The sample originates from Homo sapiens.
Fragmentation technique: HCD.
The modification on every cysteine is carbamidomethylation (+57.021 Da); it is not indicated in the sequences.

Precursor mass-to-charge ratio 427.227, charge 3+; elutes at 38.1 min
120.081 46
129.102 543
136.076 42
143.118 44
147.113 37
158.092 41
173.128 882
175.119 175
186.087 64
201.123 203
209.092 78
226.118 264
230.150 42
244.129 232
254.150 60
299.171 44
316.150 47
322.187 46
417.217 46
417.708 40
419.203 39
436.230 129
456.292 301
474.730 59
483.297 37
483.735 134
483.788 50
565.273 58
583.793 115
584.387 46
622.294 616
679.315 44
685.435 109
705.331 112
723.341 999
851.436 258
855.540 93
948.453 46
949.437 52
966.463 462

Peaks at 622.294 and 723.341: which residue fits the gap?
The difference is 101.047, which corresponds to threonine (T), residue mass 101.048.

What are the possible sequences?
ISIDKTGENFR
Conf.: high, 99%
Alternatives: none

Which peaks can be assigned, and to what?
723.341 -> y6, 173.128 -> a2, 622.294 -> y5, 966.463 -> y8, 851.436 -> y7, 244.129 -> internal DK, 201.123 -> b2, 175.119 -> y1, 483.735 -> y8++, 436.230 -> y3, 583.793 -> y10++, 705.331 -> y6-H2O, 474.730 -> y8-H2O++, 565.273 -> y4, 949.437 -> y8-NH3, 316.150 -> internal SID, 417.217 -> y7-H2O++, 322.187 -> y2, 120.081 -> immonium F, 948.453 -> y8-H2O, 230.150 -> internal KT, 158.092 -> y1-NH3, 417.708 -> y7-NH3++, 419.203 -> y3-NH3

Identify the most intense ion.
The ion y6 gives the peak at m/z 723.341; it corresponds to the last 6 residues (TGENFR), charge 1+.

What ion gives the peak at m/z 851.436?
m/z 851.436 is due to y7, that is, the last 7 residues (KTGENFR), charge 1+.